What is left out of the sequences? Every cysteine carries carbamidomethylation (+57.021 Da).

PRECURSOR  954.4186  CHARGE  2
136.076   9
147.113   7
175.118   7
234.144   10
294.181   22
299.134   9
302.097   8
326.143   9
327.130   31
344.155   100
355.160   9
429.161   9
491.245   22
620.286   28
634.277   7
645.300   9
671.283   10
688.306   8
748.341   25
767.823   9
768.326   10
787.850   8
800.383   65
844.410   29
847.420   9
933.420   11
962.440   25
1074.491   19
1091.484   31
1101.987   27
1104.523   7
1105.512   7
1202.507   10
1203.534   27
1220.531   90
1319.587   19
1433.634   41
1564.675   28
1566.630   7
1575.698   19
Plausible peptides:
1. (carb)-DGKMNVEEDVQEEQSK | 98%
Mods: carbamylation on the N-terminus | Precursor error: +0.6 ppm | Matched intensity: 60% | Bonds covered: 12 of 15 | Neutral mass: 1906.823 Da
Peak annotations:
b3 344.155
y10 1220.531
y12 1433.634
y9 1091.484
b3-NH3 327.130
y5 620.286
y13 1564.675
y8 962.440
y6 748.341
y4 491.245
y11 1319.587
y2 234.144
y10-H2O 1202.507
b6-NH3 671.283
y7 847.420
b3-H2O 326.143
b6 688.306
y1 147.113

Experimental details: The specimen is from Homo sapiens. Allele-specific transcription factor binding at colorectal cancer risk SNPs was mapped by DNA pulldown of nuclear extracts from colorectal cancer cell lines with reference or alternate allele oligonucleotides, followed by quantitative proteomics. The design compares the two alleles of each SNP, with rs1800734 studied in most depth across three cell lines. The proteins were cleaved with trypsin. The experiment used HCD for fragmentation.